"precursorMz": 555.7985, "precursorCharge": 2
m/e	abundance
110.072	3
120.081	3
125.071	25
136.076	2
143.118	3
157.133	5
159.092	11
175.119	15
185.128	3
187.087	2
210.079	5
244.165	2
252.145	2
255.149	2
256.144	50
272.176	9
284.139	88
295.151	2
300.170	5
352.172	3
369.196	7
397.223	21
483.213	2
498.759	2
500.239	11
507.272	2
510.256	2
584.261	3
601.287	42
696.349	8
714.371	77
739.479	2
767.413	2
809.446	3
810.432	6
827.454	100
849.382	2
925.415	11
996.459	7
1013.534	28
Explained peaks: y1 +R 175.119, y3 +GH 369.196, y4 +M 500.239, y5 +T 601.287, y6 +I 714.371, y7 +I 827.454, y8 +W 1013.534, y8²⁺ 507.272, b2 +PW 284.139, b3 +I 397.223, y2-NH3 295.151, y3-NH3 352.172, y4-NH3 483.213, y5-NH3 584.261, y7-H2O 809.446, y7-NH3 810.432, y8-NH3²⁺ 498.759, a2 256.144, int(WI-CO) 272.176, int(WI) 300.170, H immonium 110.072, W immonium 159.092
Potential peptides:
1. PWIITMGHR (99%)
Calculated monoisotopic mass: 1109.5804 Da
Source protein: Acid phosphatase type 7 (ACP7, Q6ZNF0)
Species: Homo sapiens
Measured neutral mass: 1109.582 Da
Residues whose order the peaks leave open: G7-H8

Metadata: The analysed material came from Homo sapiens. The proteins underwent trypsin digestion. Fragmentation was carried out by HCD.